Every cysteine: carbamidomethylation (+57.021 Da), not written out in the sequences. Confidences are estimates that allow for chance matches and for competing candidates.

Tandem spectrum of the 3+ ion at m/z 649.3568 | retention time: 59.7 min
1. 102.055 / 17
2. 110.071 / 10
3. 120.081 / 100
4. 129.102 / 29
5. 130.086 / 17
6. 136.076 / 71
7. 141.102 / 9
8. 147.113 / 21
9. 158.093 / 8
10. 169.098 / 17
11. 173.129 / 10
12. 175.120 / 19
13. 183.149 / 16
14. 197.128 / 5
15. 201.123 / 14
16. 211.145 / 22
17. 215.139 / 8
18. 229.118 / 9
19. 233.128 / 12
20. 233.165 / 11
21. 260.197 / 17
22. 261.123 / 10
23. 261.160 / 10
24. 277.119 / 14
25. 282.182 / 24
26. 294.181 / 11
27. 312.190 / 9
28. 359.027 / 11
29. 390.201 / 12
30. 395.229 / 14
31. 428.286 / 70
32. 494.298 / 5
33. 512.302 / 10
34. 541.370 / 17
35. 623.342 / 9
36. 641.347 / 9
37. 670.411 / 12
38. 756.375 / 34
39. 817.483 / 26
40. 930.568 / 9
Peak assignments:
  147.113 y1+ +K
  260.197 y2+ +L
  428.286 y4+ +PA
  541.370 y5+ +L
  670.411 y6+ +E
  817.483 y7+ +F
  930.568 y8+ +L
  211.145 b2+ +PL
  312.190 b3+ +T
  512.302 b5+ +TV
  641.347 b6+ +E
  756.375 b7+ +D
  129.102 y1-H2O+
  130.086 y1-NH3+
  294.181 b3-H2O+
  395.229 b4-H2O+
  494.298 b5-H2O+
  623.342 b6-H2O+
  183.149 a2+
  141.102 internal-PA-CO
  169.098 internal-PA
  173.129 internal-TV-CO
  197.128 internal-LT-H2O
  201.123 internal-TV
  215.139 internal-LT
  229.118 internal-VE
  233.128 internal-PY-CO
  233.165 internal-LF-CO
  261.123 internal-PY
  261.160 internal-LF
  277.119 internal-FE
  282.182 internal-LPA
  390.201 internal-LFE
  102.055 E immonium
  120.081 F immonium
  136.076 Y immonium
Suggested sequence: PLTTVEDPYLFELPALK - high
Mods: none; Mass error: +1.9 ppm; Intensity explained: 94%; Protein match: Leucine-rich repeat-containing protein 37B (LRRC37B, Q96QE4); Residues: 665-681; Protein's organism: Homo sapiens; Observed mass: 1945.049 Da; Residues whose order the peaks leave open: P1-L2, T4-V5, P8-Y9, P14-A15

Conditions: The sample was prepared from Homo sapiens. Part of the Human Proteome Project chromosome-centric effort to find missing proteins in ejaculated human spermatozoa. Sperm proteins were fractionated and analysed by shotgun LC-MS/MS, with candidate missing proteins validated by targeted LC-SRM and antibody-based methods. Sample details: material: ejaculated spermatozoa. The method of fragmentation was HCD.